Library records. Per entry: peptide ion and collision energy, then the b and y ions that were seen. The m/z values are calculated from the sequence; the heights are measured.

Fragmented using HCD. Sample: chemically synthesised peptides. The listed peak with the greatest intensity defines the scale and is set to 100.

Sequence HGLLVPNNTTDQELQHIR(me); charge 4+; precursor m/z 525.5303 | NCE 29
- 189.135 : 10 "y(1)"
- 195.088 : 8 "b(2)"
- 302.219 : 8 "y(2)"
- 308.172 : 18 "b(3)"
- 405.235 : 3 "y(6)++"
- 421.256 : 65 "b(4)"
- 439.278 : 20 "y(3)"
- 469.264 : 3 "y(7)++"
- 473.759 : 2 "b(9)++"
- 520.324 : 100 "b(5)"
- 526.778 : 13 "y(8)++"
- 527.266 : 42 "y(13)+++"
- 567.336 : 21 "y(4)"
- 577.302 : 32 "y(9)++"
- 627.826 : 19 "y(10)++"
- 680.420 : 16 "y(5)"
- 684.847 : 14 "y(11)++"
- 731.420 : 4 "b(7)"
- 741.868 : 8 "y(12)++"
- 790.395 : 12 "y(13)++"
- 809.463 : 13 "y(6)"
- 937.521 : 7 "y(7)"
- 1052.548 : 6 "y(8)"
- 1153.596 : 3 "y(9)"

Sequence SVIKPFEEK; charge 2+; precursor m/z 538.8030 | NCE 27
- 147.113 : 18 "y(1)"
- 187.108 : 38 "b(2)"
- 276.155 : 34 "y(2)"
- 300.192 : 14 "b(3)"
- 389.211 : 6 "y(6)++"
- 405.198 : 3 "y(3)"
- 428.287 : 2 "b(4)"
- 445.753 : 43 "y(7)++"
- 495.287 : 9 "y(8)++"
- 552.266 : 2 "y(4)"
- 649.319 : 100 "y(5)"
- 777.414 : 48 "y(6)"
- 801.451 : 29 "b(7)"
- 890.498 : 66 "y(7)"
- 930.493 : 14 "b(8)"

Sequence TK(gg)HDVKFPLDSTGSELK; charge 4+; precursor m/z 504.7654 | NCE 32
- 147.113 : 16 "y(1)"
- 161.089 : 4 "b(3)+++"
- 238.639 : 2 "y(4)++"
- 241.130 : 3 "b(3)++"
- 260.197 : 32 "y(2)"
- 267.150 : 2 "y(5)++"
- 298.643 : 2 "b(4)++"
- 317.674 : 6 "y(6)++"
- 344.193 : 8 "b(2)"
- 356.526 : 7 "b(8)+++"
- 361.190 : 2 "y(7)++"
- 389.239 : 5 "y(3)"
- 394.221 : 1 "b(9)+++"
- 412.225 : 3 "b(6)++"
- 432.563 : 8 "b(10)+++"
- 461.574 : 2 "b(11)+++"
- 476.271 : 19 "y(4)"
- 481.252 : 5 "b(3)"
- 485.759 : 15 "b(7)++"
- 495.256 : 1 "b(12)+++"
- 523.772 : 7 "y(10)++"
- 533.293 : 100 "y(5)"
- 534.285 : 33 "b(8)++"
- 543.274 : 3 "b(14)+++"
- 558.290 : 8 "y(15)+++"
- 590.827 : 11 "b(9)++"
- 596.279 : 10 "b(4)"
- 634.341 : 37 "y(6)"
- 648.341 : 18 "b(10)++"
- 661.354 : 1 "y(12)++"
- 691.857 : 6 "b(11)++"
- 695.347 : 8 "b(5)"
- 721.373 : 29 "y(7)"
- 768.401 : 2 "y(14)++"
- 823.442 : 3 "b(6)"
- 836.400 : 25 "y(8)"
- 836.931 : 5 "y(15)++"
- 949.484 : 3 "y(9)"
- 970.510 : 5 "b(7)"
- 1046.536 : 5 "y(10)"
- 1193.605 : 1 "y(11)"

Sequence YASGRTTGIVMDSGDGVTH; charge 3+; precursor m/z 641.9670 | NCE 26
- 156.077 : 100 "y(1)"
- 207.111 : 28 "y(4)++"
- 235.108 : 16 "b(2)"
- 257.124 : 27 "y(2)"
- 322.140 : 2 "b(3)"
- 356.193 : 2 "y(3)"
- 397.693 : 5 "b(8)++"
- 413.214 : 18 "y(4)"
- 454.235 : 22 "b(9)++"
- 459.685 : 10 "y(9)++"
- 503.769 : 15 "b(10)++"
- 509.219 : 6 "y(10)++"
- 528.241 : 10 "y(5)"
- 535.262 : 4 "b(5)"
- 585.263 : 32 "y(6)"
- 626.803 : 6 "b(12)++"
- 672.295 : 49 "y(7)"
- 787.322 : 81 "y(8)"
- 794.379 : 22 "b(8)"
- 801.881 : 3 "y(16)++"
- 845.397 : 46 "y(17)++"
- 880.915 : 11 "y(18)++"
- 907.463 : 96 "b(9)"
- 918.362 : 64 "y(9)"
- 1006.532 : 56 "b(10)"
- 1017.431 : 12 "y(10)"